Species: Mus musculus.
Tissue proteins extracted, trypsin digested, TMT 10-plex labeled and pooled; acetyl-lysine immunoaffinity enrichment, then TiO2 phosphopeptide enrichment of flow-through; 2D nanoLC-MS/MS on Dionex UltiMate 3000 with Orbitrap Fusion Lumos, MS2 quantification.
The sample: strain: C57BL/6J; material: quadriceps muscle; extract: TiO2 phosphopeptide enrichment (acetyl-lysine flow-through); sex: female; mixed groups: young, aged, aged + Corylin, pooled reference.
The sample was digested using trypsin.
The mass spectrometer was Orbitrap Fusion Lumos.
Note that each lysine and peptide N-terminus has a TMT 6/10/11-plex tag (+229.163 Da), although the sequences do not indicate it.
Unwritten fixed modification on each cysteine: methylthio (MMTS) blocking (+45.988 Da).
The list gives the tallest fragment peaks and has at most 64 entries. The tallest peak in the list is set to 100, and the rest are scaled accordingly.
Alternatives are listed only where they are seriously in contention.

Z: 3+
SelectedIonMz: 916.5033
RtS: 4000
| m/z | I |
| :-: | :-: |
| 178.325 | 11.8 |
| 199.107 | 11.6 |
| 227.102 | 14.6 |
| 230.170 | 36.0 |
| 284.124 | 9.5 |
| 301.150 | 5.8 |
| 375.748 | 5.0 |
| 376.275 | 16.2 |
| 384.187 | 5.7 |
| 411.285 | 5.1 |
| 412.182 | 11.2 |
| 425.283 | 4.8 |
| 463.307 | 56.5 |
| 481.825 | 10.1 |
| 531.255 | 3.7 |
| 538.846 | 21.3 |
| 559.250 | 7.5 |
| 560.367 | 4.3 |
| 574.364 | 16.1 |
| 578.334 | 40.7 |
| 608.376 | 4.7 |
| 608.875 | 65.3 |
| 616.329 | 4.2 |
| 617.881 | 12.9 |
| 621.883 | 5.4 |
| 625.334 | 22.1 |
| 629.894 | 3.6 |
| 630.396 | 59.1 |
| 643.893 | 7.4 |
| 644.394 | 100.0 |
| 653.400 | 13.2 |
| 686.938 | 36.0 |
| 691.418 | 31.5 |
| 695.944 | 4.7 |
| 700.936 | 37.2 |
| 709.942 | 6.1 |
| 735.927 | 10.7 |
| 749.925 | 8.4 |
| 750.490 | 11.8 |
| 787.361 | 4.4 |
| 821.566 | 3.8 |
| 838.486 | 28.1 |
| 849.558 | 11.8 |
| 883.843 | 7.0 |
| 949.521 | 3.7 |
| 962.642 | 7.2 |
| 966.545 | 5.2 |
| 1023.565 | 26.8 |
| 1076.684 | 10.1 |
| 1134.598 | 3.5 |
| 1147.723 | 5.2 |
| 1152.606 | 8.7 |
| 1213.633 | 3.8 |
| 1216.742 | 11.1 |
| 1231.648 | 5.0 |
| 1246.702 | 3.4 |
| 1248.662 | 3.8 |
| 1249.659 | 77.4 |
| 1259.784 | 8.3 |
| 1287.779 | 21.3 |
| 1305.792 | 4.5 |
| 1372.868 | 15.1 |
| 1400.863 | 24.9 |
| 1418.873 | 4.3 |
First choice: YKVLNAS[+79.9663]AIPEGQFIDSK, probability 99%
Modifications: phosphorylation on S7 | Elemental formula: C114[13C]12H203N25[15N]3O37P | Precursor neutral mass: 2746.488 Da | Stretches of unproven order: Y1-K2, S7-I9
Identified fragments:
m/z 199.107: internal PE-CO
m/z 227.102: internal PE
m/z 230.170: cleaved tag
m/z 284.124: internal PEG
m/z 375.748: b2(2+)
m/z 376.275: y1
m/z 412.182: internal PEGQ
m/z 425.283: b3(2+)
m/z 463.307: y2
m/z 481.825: b4(2+)
m/z 538.846: b5(2+)
m/z 559.250: internal PEGQF
m/z 574.364: b6(2+)
m/z 578.334: y3
m/z 608.875: b7-H3PO4(2+)
m/z 616.329: y9-H2O(2+)
m/z 625.334: y9(2+)
m/z 644.394: b8-H3PO4(2+)
m/z 691.418: y4
m/z 700.936: b9-H3PO4(2+)
m/z 749.925: b9(2+)
m/z 750.490: b2
m/z 821.566: a3
m/z 838.486: y5
m/z 849.558: b3
m/z 883.843: precursor-H3PO4(3+)
m/z 949.521: y6-NH3
m/z 962.642: b4
m/z 966.545: y6
m/z 1023.565: y7
m/z 1076.684: b5
m/z 1134.598: y8-H2O
m/z 1147.723: b6
m/z 1152.606: y8
m/z 1216.742: b7-H3PO4
m/z 1231.648: y9-H2O
m/z 1249.659: y9
m/z 1287.779: b8-H3PO4
m/z 1400.863: b9-H3PO4